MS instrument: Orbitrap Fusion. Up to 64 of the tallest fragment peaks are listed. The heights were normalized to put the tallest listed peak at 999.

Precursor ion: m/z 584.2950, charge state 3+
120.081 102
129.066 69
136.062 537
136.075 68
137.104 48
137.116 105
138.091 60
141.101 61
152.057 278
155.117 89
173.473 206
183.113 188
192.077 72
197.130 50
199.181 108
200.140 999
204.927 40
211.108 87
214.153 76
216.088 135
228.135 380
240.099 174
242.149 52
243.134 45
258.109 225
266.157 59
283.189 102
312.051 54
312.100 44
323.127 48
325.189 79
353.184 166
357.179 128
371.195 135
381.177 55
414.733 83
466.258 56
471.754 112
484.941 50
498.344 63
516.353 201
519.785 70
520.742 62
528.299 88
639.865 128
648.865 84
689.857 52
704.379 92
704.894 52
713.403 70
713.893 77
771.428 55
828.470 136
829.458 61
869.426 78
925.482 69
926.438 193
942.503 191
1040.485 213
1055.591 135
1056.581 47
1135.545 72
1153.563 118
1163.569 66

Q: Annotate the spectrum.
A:
283.189  y2
516.353  y4
869.426  y7
926.438  y8
1040.485  y9
520.742  y9++
1153.563  y10
228.135  b2
357.179  b3
137.116  y1-H2O
266.157  y2-NH3
498.344  y4-H2O
771.428  y7-H3PO4
828.470  y8-H3PO4
414.733  y8-H3PO4++
942.503  y9-H3PO4
471.754  y9-H3PO4++
1055.591  y10-H3PO4
1135.545  y10-H2O
528.299  y10-H3PO4++
648.865  y12-H3PO4++
713.403  y13-H3PO4++
211.108  b2-NH3
200.140  a2
214.153  int. QI-CO
240.099  int. EQ-H2O
242.149  int. QI
243.134  int. LE
258.109  int. EQ
353.184  int. LEQ-H2O
371.195  int. LEQ
713.893  y13-H3PO4++ isotope
1056.581  y10-H3PO4 isotope

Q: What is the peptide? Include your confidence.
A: NLEQILNGGES[+79.9663]PK[+8.0142]QK[+8.0142] (0.99)

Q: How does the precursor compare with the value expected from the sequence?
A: Calc. m/z 584.2951, error -0.1 ppm.

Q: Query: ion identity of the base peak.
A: The peak at m/z 200.140 is a2: the first 2 residues (NL), charge 1+, minus CO.

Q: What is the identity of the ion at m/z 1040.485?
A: m/z 1040.485 corresponds to y9, i.e. the last 9 residues (NGGESPKQK), charge 1+.

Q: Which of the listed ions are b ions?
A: b2 and b3.